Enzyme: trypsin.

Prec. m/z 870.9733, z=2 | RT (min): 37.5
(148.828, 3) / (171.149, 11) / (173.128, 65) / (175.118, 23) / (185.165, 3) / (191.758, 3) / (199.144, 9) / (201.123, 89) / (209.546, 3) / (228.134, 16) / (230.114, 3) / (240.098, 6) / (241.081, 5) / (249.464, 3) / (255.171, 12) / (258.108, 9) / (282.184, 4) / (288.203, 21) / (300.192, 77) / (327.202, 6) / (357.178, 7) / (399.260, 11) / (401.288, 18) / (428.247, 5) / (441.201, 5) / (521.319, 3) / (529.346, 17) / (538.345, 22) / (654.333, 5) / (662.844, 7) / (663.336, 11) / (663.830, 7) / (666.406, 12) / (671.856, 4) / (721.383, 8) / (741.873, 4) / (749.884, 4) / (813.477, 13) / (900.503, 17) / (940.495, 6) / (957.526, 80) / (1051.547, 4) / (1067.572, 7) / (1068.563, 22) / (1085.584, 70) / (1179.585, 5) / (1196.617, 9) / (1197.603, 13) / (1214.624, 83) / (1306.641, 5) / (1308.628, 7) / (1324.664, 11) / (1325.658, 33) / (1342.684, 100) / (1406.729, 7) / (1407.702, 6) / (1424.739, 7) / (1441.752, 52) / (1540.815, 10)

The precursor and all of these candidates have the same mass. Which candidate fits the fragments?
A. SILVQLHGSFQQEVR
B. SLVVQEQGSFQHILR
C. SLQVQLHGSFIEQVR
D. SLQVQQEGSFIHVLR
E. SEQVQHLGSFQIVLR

B, SLVVQEQGSFQHILR.

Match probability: 99%
Assigned peaks: int(VV-CO) = 171.149, a2 = 173.128, y1 = 175.118, int(VV) = 199.144, b2 = 201.123, int(VQ) = 228.134, int(QE-CO) = 230.114, int(QE-H2O) = 240.098, int(QE) = 258.108, b3-H2O = 282.184, y2 = 288.203, b3 = 300.192, int(VVQ) = 327.202, int(VQE) = 357.178, b4 = 399.260, y3 = 401.288, y4-NH3 = 521.319, y4 = 538.345, y11-H2O(2+) = 662.844, y11-NH3(2+) = 663.336, y5 = 666.406, y11(2+) = 671.856, y12(2+) = 721.383, y6 = 813.477, y7 = 900.503, y8-NH3 = 940.495, y8 = 957.526, y9-H2O = 1067.572, y9-NH3 = 1068.563, y9 = 1085.584, y10-H2O = 1196.617, y10-NH3 = 1197.603, y10 = 1214.624, y11-H2O = 1324.664, y11-NH3 = 1325.658, y11 = 1342.684, y12-NH3 = 1424.739, y12 = 1441.752, y13 = 1540.815